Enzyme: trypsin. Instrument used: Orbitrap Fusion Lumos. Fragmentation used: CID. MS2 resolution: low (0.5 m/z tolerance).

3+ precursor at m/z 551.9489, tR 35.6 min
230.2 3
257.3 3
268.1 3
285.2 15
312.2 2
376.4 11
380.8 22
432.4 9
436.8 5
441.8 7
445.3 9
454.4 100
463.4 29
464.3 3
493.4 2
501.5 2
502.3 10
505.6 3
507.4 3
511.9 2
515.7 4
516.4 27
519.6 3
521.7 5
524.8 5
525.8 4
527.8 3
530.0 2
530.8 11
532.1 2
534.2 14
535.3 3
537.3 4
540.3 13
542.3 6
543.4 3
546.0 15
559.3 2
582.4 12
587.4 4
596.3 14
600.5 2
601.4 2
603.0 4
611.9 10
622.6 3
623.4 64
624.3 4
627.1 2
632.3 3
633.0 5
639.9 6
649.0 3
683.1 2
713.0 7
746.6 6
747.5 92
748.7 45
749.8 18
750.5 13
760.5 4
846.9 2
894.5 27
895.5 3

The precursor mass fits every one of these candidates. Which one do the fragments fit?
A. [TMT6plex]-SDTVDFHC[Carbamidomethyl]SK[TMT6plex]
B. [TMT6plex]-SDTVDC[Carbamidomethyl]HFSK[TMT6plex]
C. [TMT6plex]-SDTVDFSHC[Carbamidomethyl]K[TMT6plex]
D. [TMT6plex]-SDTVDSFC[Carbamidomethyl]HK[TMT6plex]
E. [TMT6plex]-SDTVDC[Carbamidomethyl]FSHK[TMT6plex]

A, peptide [TMT6plex]-SDTVDFHC[Carbamidomethyl]SK[TMT6plex]. Ion matches (b and y): 16 for A, 10 for B, 12 for C, 9 for D and 10 for E.

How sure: 0.99
Assignments:
* 454.4 = y(5)++
* 747.5 = b(5)
* 623.4 = y(3)
* 463.4 = y(2)
* 894.5 = b(6)
* 516.4 = b(7)++
* 380.8 = y(4)++
* 546.0 = p-H2O+++
* 596.3 = b(8)++
* 376.4 = y(1)
* 611.9 = y(8)++
* 445.3 = y(5)-H2O++ or y(2)-H2O
* 432.4 = b(2)
* 639.9 = b(9)++
* 624.3 = y(3) M+1
* 760.5 = y(4)
* 632.3 = b(4)
* 895.5 = b(6) M+1
* 464.3 = y(2) M+1
* 511.9 = y(6)++